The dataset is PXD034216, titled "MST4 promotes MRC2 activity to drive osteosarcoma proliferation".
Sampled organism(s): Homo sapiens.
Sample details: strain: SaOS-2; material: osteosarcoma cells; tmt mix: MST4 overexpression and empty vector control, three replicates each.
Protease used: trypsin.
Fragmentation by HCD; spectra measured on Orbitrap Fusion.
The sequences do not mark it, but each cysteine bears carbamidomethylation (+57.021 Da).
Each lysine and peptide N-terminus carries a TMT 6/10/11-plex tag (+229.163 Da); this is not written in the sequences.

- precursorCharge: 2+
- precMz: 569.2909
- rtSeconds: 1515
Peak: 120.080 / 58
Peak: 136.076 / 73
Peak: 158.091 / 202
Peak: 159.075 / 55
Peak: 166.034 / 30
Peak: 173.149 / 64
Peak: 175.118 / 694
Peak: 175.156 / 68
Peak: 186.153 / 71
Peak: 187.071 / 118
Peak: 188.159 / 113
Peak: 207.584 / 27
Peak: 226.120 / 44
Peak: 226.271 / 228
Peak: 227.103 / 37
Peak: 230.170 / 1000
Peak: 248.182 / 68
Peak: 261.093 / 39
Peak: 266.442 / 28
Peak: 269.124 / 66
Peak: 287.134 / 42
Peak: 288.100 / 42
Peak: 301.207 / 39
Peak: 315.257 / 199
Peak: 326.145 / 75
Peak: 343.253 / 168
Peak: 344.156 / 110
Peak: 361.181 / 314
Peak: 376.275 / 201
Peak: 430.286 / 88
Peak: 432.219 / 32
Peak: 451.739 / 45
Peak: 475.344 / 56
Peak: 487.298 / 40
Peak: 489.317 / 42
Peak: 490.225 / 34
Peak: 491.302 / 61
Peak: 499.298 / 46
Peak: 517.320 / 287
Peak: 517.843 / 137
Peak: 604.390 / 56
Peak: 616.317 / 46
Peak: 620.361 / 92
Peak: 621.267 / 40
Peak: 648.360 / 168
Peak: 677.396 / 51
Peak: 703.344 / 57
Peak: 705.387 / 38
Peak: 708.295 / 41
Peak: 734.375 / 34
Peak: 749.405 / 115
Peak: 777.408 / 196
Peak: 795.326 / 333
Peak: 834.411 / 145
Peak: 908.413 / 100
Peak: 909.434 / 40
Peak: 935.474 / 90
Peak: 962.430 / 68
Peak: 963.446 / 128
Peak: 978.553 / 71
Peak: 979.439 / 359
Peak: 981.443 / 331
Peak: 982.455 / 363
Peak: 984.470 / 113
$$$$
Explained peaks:
- 158.091: y1-NH3
- 175.118: y1
- 230.170: intact tag
- 287.134: y2-NH3
- 315.257: a1
- 343.253: b1
- 344.156: y3-NH3
- 361.181: y3
- 430.286: b2
- 489.317: a3
- 490.225: y4
- 499.298: b3-H2O
- 517.320: b3
- 620.361: a4
- 621.267: y5
- 648.360: b4
- 708.295: y6
- 749.405: a5
- 777.408: b5
- 795.326: y7
- 834.411: b6
Top candidate: ISSMEGER
Reliability: secure, 99%
Alternatives: n/a
Chemical formula: C43[13C]4H81N12[15N]O17S
Calculated mass: 1136.5699 Da
Precursor error: -2.3 ppm
Intensity explained: 53%
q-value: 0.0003
Neutral mass: 1136.567 Da
Residues the ladder does not order: none